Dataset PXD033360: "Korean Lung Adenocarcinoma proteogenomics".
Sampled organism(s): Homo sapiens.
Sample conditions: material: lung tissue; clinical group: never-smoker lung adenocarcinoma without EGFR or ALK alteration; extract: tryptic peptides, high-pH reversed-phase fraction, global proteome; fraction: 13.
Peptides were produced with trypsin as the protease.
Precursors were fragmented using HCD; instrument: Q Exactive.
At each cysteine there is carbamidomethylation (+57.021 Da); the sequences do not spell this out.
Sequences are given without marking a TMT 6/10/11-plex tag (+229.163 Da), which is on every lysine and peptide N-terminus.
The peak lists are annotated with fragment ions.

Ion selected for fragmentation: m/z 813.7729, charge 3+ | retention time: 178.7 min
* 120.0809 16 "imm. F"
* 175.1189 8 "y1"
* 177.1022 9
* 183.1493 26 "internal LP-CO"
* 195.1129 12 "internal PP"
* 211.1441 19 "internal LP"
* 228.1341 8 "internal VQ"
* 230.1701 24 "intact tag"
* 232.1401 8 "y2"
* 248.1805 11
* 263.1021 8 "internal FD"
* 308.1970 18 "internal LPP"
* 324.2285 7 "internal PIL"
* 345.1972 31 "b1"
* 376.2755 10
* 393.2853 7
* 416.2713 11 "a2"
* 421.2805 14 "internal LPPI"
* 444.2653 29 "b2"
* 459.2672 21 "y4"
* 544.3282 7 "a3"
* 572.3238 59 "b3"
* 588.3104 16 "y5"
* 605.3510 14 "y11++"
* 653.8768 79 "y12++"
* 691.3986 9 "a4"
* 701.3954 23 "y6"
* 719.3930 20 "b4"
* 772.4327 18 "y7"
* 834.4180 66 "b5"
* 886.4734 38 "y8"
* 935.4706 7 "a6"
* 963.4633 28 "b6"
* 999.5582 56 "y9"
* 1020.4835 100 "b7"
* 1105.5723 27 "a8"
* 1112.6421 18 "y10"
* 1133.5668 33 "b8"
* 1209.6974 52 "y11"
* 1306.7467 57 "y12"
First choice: DVQFDEGLPPILNALEVQGR
Estimated confidence: 99%
PTMs: only the fixed ones | Theoretical neutral mass: 2438.3008 Da | Intensity explained: 96% | Cleavages seen: 18 of 19 | Taxon: Homo sapiens | Measured neutral mass: 2438.297 Da | Termini: one end was not made by the enzyme | Residues whose order the peaks leave open: V17-Q18